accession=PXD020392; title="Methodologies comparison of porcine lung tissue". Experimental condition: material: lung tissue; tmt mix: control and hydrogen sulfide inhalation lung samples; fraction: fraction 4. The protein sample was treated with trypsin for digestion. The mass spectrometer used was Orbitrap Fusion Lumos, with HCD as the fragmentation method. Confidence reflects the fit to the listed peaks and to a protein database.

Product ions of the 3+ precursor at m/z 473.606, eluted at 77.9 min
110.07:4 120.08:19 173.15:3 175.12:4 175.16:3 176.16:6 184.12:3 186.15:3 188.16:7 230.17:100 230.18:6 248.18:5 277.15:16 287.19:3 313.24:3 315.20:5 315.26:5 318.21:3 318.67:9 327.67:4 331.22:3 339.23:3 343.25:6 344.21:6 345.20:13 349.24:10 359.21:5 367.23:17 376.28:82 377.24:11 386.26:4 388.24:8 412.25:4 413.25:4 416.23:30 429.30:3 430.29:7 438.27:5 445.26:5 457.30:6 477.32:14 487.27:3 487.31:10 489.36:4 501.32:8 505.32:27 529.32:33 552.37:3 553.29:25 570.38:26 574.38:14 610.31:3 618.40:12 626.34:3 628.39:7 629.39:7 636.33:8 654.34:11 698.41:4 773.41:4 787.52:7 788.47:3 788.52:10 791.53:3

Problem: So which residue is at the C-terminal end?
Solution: It is lysine (K).

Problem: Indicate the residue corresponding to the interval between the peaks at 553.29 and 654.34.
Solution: Between the peaks lies a gap of 101.05, matching threonine (T), for which the residue mass is 101.05.

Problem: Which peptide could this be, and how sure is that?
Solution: [TMT6plex]-HADTFLEK[TMT6plex]
Match confidence: almost certain, 99%
Could also be: none found

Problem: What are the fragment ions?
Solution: y1 = 376.28, y2 = 505.32, y3 = 618.40, b1 = 367.23, b1++ = 184.12, b2 = 438.27, b3 = 553.29, b3++ = 277.15, b4 = 654.34, b4++ = 327.67, y2-H2O = 487.31, b4-H2O = 636.33, b4-H2O++ = 318.67, a1 = 339.23, a4 = 626.34, immonium H = 110.07, immonium F = 120.08, cleaved tag = 230.17

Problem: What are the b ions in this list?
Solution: b1, b2, b3 and b4.